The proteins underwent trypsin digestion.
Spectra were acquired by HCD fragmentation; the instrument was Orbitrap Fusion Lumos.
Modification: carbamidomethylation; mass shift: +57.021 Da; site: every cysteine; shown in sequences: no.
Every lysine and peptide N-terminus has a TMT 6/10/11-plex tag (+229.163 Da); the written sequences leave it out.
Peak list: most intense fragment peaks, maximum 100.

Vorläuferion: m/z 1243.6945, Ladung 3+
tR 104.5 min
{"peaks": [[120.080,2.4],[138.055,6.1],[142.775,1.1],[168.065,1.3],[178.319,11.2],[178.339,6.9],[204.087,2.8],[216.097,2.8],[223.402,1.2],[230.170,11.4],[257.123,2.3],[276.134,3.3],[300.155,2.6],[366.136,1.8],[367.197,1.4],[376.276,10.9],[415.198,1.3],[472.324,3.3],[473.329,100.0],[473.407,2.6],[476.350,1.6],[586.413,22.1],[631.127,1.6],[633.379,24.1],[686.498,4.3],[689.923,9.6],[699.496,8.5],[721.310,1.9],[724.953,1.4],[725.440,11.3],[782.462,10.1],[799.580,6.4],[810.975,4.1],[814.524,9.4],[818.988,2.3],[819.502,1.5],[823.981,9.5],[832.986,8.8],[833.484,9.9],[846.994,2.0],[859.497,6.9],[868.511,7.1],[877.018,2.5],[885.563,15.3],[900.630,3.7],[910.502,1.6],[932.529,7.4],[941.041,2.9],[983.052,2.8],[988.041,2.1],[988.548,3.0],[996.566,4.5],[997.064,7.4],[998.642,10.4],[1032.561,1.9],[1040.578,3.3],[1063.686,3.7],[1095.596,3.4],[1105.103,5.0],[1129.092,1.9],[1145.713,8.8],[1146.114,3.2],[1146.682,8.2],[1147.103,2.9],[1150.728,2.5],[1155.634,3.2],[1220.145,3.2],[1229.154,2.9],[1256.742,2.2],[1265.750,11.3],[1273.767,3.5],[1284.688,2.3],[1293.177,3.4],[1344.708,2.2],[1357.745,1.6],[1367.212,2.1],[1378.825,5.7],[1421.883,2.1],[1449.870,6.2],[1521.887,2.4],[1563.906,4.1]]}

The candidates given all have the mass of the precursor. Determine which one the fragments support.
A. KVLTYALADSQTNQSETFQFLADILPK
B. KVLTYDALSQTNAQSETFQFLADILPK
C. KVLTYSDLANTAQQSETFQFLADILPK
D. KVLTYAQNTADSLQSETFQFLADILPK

The peptide is KVLTYSDLANTAQQSETFQFLADILPK (C). Ion matches (b and y): 17 for A, 18 for B, 27 for C and 16 for D.

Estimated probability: 0.99
Fragment ions: 120.080 [imm(F)]; 216.097 [NT internal]; 230.170 [cleaved tag]; 257.123 [QQ internal]; 276.134 [FQ internal]; 300.155 [DLA internal]; 376.276 [y(1)]; 473.329 [y(2)]; 586.413 [y(3)]; 633.379 [b(7)^2]; 686.498 [b(2)]; 689.923 [b(8)^2]; 699.496 [y(4)]; 725.440 [b(9)^2]; 782.462 [b(10)^2]; 799.580 [b(3)]; 814.524 [y(5)]; 823.981 [b(11)-H2O^2]; 832.986 [b(11)^2]; 833.484 [b(11)^2 M+1]; 859.497 [b(12)-H2O^2]; 868.511 [b(12)^2]; 885.563 [y(6)]; 900.630 [b(4)]; 932.529 [b(13)^2]; 988.041 [b(14)-NH3^2]; 988.548 [b(14)-NH3^2 M+1]; 996.566 [b(14)^2]; 997.064 [b(14)^2 M+1]; 998.642 [y(7)]; 1063.686 [b(5)]; 1095.596 [b(16)-H2O^2]; 1145.713 [y(8)]; 1146.114 [b(17)-H2O^2]; 1150.728 [b(6)]; 1220.145 [b(18)-NH3^2]; 1256.742 [y(9)-NH3]; 1265.750 [b(7)]; 1273.767 [y(9)]; 1378.825 [b(8)]; 1421.883 [a(9)]; 1449.870 [b(9)]; 1521.887 [y(11)]; 1563.906 [b(10)]